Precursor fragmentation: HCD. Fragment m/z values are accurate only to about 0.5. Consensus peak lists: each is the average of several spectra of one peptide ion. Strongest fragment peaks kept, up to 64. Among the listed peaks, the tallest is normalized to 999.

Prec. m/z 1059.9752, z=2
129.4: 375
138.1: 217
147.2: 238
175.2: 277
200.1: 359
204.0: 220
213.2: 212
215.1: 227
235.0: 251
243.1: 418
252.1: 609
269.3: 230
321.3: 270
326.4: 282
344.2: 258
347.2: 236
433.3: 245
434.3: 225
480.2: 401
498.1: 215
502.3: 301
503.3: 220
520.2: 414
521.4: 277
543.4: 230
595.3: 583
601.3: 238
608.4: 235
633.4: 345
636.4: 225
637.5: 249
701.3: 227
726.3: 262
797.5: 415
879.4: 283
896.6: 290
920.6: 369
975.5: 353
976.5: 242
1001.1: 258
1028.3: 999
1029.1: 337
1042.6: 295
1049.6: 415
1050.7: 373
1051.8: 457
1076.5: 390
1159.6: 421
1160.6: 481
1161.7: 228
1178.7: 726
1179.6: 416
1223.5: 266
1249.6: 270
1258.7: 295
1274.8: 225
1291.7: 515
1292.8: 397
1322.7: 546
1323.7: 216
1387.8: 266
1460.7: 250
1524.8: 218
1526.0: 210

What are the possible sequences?
1. HNLDDMAVM[+15.9949]TGGEVISEER, 0.99

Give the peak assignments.
175.2	y1
235.0	b2-NH3
252.1	b2
347.2	b3-H2O
433.3	y3
480.2	b4
502.3	y4-H2O
520.2	y4
595.3	b5
601.3	b11^2
633.4	y5
726.3	b6
797.5	b7
879.4	b8-NH3
896.6	b8
975.5	y9
976.5	y9 isotope
1076.5	y10
1223.5	y11
1258.7	b12
1322.7	y12
1323.7	y12 isotope
1524.8	y14

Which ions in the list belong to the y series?
y1, y3, y4, y5, y9, y10, y11, y12 and y14.

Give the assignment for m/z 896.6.
The annotation at m/z 896.6 is b8, which stands for the first 8 residues (HNLDDMAV), charge 1+.

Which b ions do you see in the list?
b2, b4, b5, b6, b7, b8, b11 and b12.